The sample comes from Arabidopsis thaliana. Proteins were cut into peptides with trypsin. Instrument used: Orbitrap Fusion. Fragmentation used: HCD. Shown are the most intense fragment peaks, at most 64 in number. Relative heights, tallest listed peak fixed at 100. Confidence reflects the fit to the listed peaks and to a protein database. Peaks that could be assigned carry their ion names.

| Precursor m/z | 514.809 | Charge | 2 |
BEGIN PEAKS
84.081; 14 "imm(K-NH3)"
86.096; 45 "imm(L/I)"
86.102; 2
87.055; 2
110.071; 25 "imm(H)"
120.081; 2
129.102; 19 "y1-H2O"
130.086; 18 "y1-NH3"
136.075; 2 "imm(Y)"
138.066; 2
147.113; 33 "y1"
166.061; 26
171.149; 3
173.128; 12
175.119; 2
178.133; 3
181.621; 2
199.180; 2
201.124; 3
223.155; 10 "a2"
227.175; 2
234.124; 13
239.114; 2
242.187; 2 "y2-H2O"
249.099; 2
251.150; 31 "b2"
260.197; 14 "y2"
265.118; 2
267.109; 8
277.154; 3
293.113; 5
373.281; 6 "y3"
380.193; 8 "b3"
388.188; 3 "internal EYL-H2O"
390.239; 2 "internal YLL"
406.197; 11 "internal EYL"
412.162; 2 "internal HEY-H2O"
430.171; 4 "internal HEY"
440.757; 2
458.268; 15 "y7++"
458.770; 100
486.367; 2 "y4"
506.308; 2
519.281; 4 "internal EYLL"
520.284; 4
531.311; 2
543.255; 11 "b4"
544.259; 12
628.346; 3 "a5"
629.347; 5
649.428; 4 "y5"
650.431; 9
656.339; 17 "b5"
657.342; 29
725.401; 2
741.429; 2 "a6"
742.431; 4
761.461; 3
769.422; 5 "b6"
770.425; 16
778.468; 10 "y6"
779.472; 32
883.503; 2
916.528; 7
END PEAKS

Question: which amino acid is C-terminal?
Lysine (K)

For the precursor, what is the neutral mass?
1027.603 Da; that is (m/z − 1.00728) times 2.

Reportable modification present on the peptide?
No, there is none to report.

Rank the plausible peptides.
IHEYLLLK
Certainty: almost certain, 99%
Alternative assignments: none

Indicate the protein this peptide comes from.
Putative DEAD-box ATP-dependent RNA helicase 43 (RH43, Q9SZB4), residues 364 to 371 (other genes whose proteins hold it: 6).

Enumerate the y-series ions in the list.
y1, y2, y3, y4, y5, y6 and y7.